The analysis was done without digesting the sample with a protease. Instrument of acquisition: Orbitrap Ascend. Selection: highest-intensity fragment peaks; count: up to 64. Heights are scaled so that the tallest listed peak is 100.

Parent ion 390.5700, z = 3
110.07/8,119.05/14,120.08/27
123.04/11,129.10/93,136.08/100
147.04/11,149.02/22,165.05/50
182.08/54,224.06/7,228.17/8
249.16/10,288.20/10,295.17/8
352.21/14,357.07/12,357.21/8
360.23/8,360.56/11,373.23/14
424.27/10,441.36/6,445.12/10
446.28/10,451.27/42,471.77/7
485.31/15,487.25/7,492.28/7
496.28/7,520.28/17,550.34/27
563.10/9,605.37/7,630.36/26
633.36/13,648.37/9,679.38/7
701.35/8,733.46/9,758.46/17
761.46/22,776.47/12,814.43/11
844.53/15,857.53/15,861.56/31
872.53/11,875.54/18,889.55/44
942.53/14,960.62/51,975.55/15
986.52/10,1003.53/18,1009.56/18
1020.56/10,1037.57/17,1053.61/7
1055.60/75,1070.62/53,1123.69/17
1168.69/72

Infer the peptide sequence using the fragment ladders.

From precursor m/z 390.5700 and charge 3+, the neutral mass comes to 1168.688 Da.

y series | from C-terminus | start H2O + H+ (19.018):
y1 182.08: +163.06 = Y
y2 295.17: +113.09 = L/I
y? 701.35: +406.18 = a gap, left open
y? 814.43: +113.08 = L/I
y? 942.53: +128.10 = K
y? 1070.62: +128.09 = K
Subtracting the last y ion from MH+: 99.08 = V

Take a proton (1.007) as the start and read the b series from the N-terminus:
b2 228.17: +227.16 = a gap, perhaps K + V
b? 875.54: +647.37 = a gap, left open
(MH+ - H2O) less the final b ion: 276.14 = a gap, perhaps L/I + Y

That gives VKKL<406.18>LY; these steps do not settle the rest. I and L are not distinguished.

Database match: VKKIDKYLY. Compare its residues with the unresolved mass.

DKY weighs 406.185, for the gap of 406.18.
Total: 1168.686 Da calculated, 1168.688 Da from the precursor.

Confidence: 99%
Fragment ions:
136.08 Imm-Y
182.08 y1+
228.17 b2+
295.17 y2+
357.21 internal KID
471.77 y7++
485.31 internal KKID
520.28 internal IDKY
701.35 y5+
814.43 y6+
857.53 b7-H2O+
875.54 b7+
942.53 y7+
1053.61 y8-NH3+
1070.62 y8+